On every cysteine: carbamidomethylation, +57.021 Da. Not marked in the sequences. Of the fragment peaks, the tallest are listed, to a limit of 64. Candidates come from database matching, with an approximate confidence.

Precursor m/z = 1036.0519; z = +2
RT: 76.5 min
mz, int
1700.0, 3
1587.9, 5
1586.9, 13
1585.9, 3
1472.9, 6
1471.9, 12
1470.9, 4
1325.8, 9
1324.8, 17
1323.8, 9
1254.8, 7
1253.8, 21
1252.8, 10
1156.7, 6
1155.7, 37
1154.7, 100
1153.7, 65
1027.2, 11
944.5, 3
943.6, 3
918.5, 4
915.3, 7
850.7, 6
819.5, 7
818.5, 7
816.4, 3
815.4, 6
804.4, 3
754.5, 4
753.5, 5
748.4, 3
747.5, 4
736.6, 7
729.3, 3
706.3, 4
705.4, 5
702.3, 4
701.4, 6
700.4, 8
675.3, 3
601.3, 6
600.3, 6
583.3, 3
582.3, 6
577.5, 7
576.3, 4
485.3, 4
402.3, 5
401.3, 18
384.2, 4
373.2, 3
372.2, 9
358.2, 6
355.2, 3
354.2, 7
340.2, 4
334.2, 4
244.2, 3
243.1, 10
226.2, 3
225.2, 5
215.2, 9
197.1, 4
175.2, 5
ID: no reliable match
Observed mass: 2070.089 Da

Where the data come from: Sample: Homo sapiens. Experimental condition: material: skeletal muscle biopsy; clinical group: healthy (no neuromuscular disorder); extract: whole tissue protein lysate, tryptic digest. Enzyme: trypsin. Note that the data were acquired on Orbitrap Fusion Lumos with HCD fragmentation. Expect fragment mass errors of up to 0.5 m/z.